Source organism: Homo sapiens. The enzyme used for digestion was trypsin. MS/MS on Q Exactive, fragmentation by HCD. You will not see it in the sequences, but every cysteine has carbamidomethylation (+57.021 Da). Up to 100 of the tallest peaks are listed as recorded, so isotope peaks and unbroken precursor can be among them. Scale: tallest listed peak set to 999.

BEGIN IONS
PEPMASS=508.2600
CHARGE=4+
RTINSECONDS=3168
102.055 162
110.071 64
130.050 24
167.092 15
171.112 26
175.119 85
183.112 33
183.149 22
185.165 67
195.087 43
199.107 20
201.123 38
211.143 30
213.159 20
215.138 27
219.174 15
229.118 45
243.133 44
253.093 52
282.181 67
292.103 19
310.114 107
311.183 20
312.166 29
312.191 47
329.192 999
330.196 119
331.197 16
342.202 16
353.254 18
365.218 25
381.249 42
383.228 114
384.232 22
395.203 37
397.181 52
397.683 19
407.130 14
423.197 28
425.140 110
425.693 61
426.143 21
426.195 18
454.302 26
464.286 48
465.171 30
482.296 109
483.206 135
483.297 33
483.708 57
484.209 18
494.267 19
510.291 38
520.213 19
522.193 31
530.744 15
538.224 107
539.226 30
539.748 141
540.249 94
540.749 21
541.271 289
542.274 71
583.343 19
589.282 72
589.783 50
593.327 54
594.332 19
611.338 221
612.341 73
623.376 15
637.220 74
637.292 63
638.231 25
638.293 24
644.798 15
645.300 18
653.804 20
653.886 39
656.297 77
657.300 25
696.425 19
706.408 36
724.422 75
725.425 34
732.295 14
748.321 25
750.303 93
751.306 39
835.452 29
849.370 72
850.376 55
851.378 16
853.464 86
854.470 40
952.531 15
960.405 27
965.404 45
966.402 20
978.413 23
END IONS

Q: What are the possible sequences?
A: TPLAVELEVLDGHDPDPGR (99%)

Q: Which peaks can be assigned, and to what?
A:
102.06 → Imm-E
110.07 → Imm-H
167.09 → internal GH-CO
171.11 → a2
175.12 → y1
183.15 → internal PL-CO
185.17 → internal VL-CO
195.09 → internal GH
199.11 → b2
201.12 → internal VE-CO
211.14 → internal PL
213.16 → internal VL
215.14 → internal EL-CO
229.12 → internal VE
243.13 → internal EL
253.09 → internal HD
282.18 → internal PLA
310.11 → internal DGH
311.18 → y3-H2O
312.17 → y3-NH3
312.19 → b3
329.19 → y3
330.20 → y3 isotope
331.20 → y3 2nd isotope
342.20 → internal VEL
365.22 → b4-H2O
381.25 → internal PLAV
383.23 → b4
384.23 → b4 isotope
397.18 → y7²⁺
397.68 → y7²⁺ isotope
423.20 → internal LDGH
425.14 → internal DGHD
425.69 → y8²⁺
426.14 → internal DGHD isotope
426.20 → y8²⁺ isotope
454.30 → a5
464.29 → b5-H2O
465.17 → internal HDPD
482.30 → b5
483.21 → y9²⁺
483.30 → b5 isotope
483.71 → y9²⁺ isotope
484.21 → y9²⁺ 2nd isotope
510.29 → internal PLAVE
530.74 → y10-H2O²⁺
539.75 → y10²⁺
540.25 → y10²⁺ isotope
540.75 → y10²⁺ 2nd isotope
541.27 → y5
542.27 → y5 isotope
583.34 → a6
589.28 → y11²⁺
589.78 → y11²⁺ isotope
593.33 → b6-H2O
594.33 → b6-H2O isotope
611.34 → b6
612.34 → b6 isotope
623.38 → internal PLAVEL
644.80 → y12-H2O²⁺
645.30 → y12-H2O²⁺ isotope
653.80 → y12²⁺
656.30 → y6
657.30 → y6 isotope
696.43 → a7
706.41 → b7-H2O
724.42 → b7
725.43 → b7 isotope
835.45 → b8-H2O
853.46 → b8
854.47 → b8 isotope
952.53 → b9
965.40 → y9
966.40 → y9 isotope

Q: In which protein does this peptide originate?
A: Acyl-coenzyme A thioesterase 1 (ACOT1, Q86TX2), residues 100 to 118; number of other genes with the same peptide: 1.

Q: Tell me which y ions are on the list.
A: y1, y3, y5, y6, y7, y8, y9, y10, y11 and y12.

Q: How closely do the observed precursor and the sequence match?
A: The computed m/z is 508.2602; the error is therefore -0.4 ppm.